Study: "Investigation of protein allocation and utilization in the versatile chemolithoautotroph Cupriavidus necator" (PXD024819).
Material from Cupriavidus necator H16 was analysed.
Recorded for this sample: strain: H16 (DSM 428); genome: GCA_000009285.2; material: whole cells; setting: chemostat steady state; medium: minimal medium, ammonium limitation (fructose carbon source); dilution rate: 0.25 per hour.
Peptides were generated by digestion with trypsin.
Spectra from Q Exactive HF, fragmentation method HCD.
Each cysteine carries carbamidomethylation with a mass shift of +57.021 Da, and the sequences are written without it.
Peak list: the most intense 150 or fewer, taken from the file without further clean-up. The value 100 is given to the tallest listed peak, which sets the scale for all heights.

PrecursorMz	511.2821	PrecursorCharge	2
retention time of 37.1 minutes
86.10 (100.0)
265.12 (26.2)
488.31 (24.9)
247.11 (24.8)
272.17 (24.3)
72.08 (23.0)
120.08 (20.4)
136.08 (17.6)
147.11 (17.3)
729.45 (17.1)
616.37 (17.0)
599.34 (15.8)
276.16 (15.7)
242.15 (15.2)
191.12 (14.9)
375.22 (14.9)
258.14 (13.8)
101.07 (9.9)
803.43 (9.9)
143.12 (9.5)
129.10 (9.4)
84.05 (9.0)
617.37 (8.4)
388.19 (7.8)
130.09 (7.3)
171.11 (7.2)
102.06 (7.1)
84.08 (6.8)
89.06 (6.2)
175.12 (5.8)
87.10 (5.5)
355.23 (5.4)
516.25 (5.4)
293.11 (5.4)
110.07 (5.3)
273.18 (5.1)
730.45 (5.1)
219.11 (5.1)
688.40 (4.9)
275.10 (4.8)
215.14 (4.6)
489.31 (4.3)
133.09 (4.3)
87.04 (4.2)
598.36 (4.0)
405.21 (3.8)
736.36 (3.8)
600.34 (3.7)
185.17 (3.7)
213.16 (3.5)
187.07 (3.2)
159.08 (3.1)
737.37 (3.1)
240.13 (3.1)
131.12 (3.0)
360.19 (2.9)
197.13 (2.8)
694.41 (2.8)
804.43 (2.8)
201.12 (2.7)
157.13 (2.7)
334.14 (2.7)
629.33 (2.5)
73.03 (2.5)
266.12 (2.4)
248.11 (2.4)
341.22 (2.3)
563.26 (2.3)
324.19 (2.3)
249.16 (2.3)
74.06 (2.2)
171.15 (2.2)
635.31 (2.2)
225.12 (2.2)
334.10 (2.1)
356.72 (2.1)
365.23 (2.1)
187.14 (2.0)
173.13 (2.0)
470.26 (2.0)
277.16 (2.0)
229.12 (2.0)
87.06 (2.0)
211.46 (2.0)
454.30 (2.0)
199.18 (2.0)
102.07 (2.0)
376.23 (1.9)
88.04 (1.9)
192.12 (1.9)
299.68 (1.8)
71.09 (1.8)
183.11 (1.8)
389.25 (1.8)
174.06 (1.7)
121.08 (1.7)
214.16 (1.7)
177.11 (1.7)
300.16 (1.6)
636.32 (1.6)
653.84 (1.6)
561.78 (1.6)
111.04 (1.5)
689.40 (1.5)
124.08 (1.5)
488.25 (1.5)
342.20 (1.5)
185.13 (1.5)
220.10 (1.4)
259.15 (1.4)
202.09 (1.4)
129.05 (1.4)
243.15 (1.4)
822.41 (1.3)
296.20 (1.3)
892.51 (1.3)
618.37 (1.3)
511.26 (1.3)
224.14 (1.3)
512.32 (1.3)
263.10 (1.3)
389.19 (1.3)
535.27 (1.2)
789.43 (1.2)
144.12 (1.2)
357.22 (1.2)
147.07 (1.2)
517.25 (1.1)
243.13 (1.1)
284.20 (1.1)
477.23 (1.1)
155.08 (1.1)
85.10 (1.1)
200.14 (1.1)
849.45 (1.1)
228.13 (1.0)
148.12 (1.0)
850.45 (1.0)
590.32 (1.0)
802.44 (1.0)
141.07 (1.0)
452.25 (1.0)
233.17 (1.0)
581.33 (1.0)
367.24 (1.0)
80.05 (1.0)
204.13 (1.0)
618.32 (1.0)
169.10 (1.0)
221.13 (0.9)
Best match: EYLQLVEK, probability 0.99
Monoisotopic mass: 1020.5492 Da | Precursor mass error: +0.5 ppm | Matched intensity: 63% | Source protein: O-linked N-acetylglucosamine transferase OGT (H16_A0376, Q0KEP5) | Residues: 373-380 | Measured neutral mass: 1020.550 Da | Order not shown by the fragments: none
Peak identities:
| m/z | ion |
|---|---|
| 86.10 | imm. L/I |
| 265.12 | a2+ |
| 488.31 | y4+ |
| 72.08 | imm. V |
| 136.08 | imm. Y |
| 147.11 | y1+ |
| 729.45 | y6+ |
| 616.37 | y5+ |
| 599.34 | y5-NH3+ |
| 276.16 | y2+ |
| 242.15 | internal LQ |
| 375.22 | y3+ |
| 258.14 | y2-H2O+ |
| 101.07 | imm. Q |
| 129.10 | y1-H2O+ |
| 84.05 | imm. E-H2O |
| 617.37 | y5+ isotope |
| 388.19 | b3-H2O+ |
| 130.09 | y1-NH3+ |
| 102.06 | a1+ |
| 84.08 | imm. K-NH3 |
| 87.10 | imm. L/I isotope |
| 355.23 | internal LQL |
| 516.25 | b4-H2O+ |
| 293.11 | b2+ |
| 730.45 | y6+ isotope |
| 275.10 | b2-H2O+ |
| 489.31 | y4+ isotope |
| 598.36 | y5-H2O+ |
| 405.21 | internal YLQ |
| 600.34 | y5-NH3+ isotope |
| 185.17 | internal LV-CO |
| 213.16 | internal LV |
| 201.12 | internal VE-CO |
| 629.33 | b5-H2O+ |
| 266.12 | a2+ isotope |
| 341.22 | internal QLV |
| 324.19 | internal LVE-H2O |
| 249.16 | internal YL-CO |
| 356.72 | y6-NH3++ |
| 365.23 | y6++ |
| 470.26 | internal QLVE |
| 277.16 | internal YL |
| 229.12 | internal VE |
| 454.30 | internal LQLV |
| 376.23 | y3+ isotope |
| 299.68 | y5-H2O++ |
| 214.16 | internal LQ-CO |
| 342.20 | internal LVE |
| 259.15 | y2-H2O+ isotope |
| 243.15 | internal LQ isotope |
| 892.51 | y7+ |
| 618.37 | y5+ 2nd isotope |
| 389.19 | b3-H2O+ isotope |
| 357.22 | y3-H2O+ |
| 517.25 | b4-H2O+ isotope |
| 148.12 | y1+ isotope |